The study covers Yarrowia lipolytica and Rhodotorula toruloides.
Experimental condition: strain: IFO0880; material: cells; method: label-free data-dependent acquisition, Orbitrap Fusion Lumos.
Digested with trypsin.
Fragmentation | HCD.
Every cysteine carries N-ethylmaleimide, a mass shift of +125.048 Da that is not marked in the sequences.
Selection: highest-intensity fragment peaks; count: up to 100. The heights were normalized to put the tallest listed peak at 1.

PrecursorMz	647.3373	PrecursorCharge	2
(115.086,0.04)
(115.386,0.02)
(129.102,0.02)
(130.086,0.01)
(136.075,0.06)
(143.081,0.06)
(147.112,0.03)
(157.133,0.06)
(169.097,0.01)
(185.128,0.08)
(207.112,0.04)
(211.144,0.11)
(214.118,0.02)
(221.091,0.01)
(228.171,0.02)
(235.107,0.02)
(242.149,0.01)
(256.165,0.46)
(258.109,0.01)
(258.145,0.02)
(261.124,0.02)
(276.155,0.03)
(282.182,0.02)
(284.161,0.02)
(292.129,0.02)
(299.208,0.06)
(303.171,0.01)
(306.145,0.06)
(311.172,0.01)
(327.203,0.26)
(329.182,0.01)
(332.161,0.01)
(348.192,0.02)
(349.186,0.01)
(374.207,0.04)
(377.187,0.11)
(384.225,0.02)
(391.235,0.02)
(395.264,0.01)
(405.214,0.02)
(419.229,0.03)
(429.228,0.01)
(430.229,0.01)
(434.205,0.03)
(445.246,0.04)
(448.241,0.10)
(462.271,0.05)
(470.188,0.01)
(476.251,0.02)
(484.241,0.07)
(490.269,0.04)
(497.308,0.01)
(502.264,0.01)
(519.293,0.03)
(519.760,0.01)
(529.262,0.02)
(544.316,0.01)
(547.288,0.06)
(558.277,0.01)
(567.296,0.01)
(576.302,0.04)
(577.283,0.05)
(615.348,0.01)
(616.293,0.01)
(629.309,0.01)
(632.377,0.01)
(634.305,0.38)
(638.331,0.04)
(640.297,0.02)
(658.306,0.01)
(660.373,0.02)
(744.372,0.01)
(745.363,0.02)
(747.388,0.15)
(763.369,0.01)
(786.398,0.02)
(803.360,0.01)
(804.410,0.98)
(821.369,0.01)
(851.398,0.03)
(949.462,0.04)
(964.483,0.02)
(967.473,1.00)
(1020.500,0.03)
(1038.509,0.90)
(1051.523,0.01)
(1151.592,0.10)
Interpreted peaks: 147.11 = y1, 276.16 = y2, 448.24 = y4, 577.28 = y5, 634.31 = y6, 747.39 = y7, 804.41 = y8, 967.47 = y9, 484.24 = y9^2, 1038.51 = y10, 519.76 = y10^2, 1151.59 = y11, 576.30 = y11^2, 143.08 = b2, 256.17 = b3, 327.20 = b4, 490.27 = b5, 547.29 = b6, 660.37 = b7, 129.10 = y1-H2O, 130.09 = y1-NH3, 258.15 = y2-H2O, 430.23 = y4-H2O, 616.29 = y6-H2O, 786.40 = y8-H2O, 949.46 = y9-H2O, 1020.50 = y10-H2O, 567.30 = y11-H2O^2, 115.09 = a2, 228.17 = a3, 299.21 = a4, 462.27 = a5, 519.29 = a6, 632.38 = a7, 638.33 = p-H2O^2, 157.13 = internal-AI-CO, 185.13 = internal-AI, 207.11 = internal-AY-CO, 221.09 = internal-YG, 235.11 = internal-AY, 258.11 = internal-GEA, 292.13 = internal-AYG, 348.19 = internal-IAY, 405.21 = internal-IAYG, 419.23 = internal-AIAY, 136.08 = Y immonium
First choice: AAIAYGLGEATEK
Reliability: 0.99
Other candidates: none found
Modifications: none | Precursor error: -0.9 ppm | Backbone bonds with an ion: 10 of 12 | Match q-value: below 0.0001 | Specificity: one end was not made by the enzyme | Order not shown by the fragments: A10-T11